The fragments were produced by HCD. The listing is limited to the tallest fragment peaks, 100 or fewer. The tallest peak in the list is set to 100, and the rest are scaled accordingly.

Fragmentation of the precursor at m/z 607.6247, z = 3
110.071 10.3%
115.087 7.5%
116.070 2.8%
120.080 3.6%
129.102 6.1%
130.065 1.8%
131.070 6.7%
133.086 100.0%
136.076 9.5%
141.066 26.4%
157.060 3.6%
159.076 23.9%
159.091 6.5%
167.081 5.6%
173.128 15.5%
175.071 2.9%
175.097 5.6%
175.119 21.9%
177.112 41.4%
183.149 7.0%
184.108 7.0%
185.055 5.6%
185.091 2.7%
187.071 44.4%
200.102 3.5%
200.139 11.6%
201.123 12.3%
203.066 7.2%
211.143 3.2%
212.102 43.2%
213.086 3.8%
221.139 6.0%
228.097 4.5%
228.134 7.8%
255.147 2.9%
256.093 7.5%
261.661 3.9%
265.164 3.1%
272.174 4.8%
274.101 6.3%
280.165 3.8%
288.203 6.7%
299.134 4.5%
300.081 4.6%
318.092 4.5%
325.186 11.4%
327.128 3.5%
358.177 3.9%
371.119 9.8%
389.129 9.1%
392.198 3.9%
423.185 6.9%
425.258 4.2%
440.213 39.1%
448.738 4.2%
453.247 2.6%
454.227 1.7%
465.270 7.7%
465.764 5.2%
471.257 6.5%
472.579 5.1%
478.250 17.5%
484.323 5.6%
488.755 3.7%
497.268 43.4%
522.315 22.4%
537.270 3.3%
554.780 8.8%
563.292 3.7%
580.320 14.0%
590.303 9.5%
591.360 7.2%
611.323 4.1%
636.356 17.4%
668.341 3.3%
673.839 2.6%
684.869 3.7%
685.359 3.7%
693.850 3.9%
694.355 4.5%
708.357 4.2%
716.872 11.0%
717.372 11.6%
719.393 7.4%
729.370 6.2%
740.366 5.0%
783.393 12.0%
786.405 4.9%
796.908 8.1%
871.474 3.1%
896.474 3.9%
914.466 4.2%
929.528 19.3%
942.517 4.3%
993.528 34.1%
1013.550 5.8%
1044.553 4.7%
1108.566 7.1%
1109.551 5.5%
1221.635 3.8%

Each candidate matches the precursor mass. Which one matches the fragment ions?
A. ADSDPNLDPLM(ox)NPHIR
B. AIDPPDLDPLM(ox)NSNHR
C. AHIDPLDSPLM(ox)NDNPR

A (ADSDPNLDPLM(ox)NPHIR). b and y ions matched: 21 for A, 1 for B and 2 for C.

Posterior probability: 0.99
Peak assignments:
175.12: y1
288.20: y2
425.26: y3
522.32: y4
261.66: y4^2
636.36: y5
783.39: y6
392.20: y6^2
896.47: y7
448.74: y7^2
993.53: y8
497.27: y8^2
1108.57: y9
554.78: y9^2
1221.64: y10
611.32: y10^2
668.34: y11^2
716.87: y12^2
187.07: b2
274.10: b3
389.13: b4
719.39: y6-64
929.53: y8-64
465.27: y8-64^2
488.76: y8-17^2
1044.55: y9-64
684.87: y12-64^2
708.36: y12-17^2
256.09: b3-18
371.12: b4-18
159.08: a2
300.08: int DSD-18
318.09: int DSD
325.19: int PNL
327.13: int DPN
358.18: int PLM(ox)
440.21: int DPNL
110.07: immonium H
717.37: y12^2+i